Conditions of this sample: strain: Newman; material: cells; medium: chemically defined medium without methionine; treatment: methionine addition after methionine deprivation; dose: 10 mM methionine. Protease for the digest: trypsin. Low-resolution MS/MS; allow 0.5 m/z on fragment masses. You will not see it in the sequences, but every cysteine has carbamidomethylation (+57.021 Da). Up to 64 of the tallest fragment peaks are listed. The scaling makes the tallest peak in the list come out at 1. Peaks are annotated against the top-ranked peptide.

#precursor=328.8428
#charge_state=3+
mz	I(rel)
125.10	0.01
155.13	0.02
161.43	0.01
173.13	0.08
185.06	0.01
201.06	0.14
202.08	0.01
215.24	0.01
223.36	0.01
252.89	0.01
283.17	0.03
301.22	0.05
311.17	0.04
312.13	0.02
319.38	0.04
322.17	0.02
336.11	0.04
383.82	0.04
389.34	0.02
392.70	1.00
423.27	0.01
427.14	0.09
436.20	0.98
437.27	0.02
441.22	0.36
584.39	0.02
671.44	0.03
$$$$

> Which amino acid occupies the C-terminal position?
That is arginine (R).

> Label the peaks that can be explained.
173.13	a2
201.06	b2 or b4++
322.17	y2
336.11	y5++
383.82	y6-H2O++
392.70	y6++
427.14	y7-H2O++
436.20	y7++
584.39	y4
671.44	y5

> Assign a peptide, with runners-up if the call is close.
  LSLSFDHR[Label:13C(6)15N(4)]	very strong, 99%